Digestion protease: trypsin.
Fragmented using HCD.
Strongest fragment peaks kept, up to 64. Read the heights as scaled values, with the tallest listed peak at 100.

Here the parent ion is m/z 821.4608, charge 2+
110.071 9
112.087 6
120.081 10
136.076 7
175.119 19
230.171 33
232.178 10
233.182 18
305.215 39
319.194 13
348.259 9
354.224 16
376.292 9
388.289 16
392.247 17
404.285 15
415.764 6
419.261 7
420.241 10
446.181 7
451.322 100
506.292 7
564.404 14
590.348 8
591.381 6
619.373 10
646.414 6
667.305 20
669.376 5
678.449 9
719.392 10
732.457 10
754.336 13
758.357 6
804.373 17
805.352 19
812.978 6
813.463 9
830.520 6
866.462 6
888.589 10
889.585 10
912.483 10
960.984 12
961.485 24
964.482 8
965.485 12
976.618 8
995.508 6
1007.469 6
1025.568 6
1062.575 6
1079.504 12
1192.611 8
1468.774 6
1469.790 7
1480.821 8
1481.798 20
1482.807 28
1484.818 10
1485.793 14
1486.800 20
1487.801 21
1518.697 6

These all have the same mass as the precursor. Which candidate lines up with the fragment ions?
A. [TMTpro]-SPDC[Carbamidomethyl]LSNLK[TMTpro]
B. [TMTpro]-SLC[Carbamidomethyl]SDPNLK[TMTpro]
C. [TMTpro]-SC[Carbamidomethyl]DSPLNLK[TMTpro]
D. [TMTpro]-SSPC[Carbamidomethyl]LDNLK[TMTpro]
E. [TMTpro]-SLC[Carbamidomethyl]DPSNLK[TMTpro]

C, sequence [TMTpro]-SC[Carbamidomethyl]DSPLNLK[TMTpro].

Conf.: almost certain
Peak labels: 451.322 is y1, 564.404 is y2, 678.449 is y3, 888.589 is y5, 392.247 is b1, 667.305 is b3, 754.336 is b4, 964.482 is b6, 305.215 is tag ion, 889.585 is y5 iso1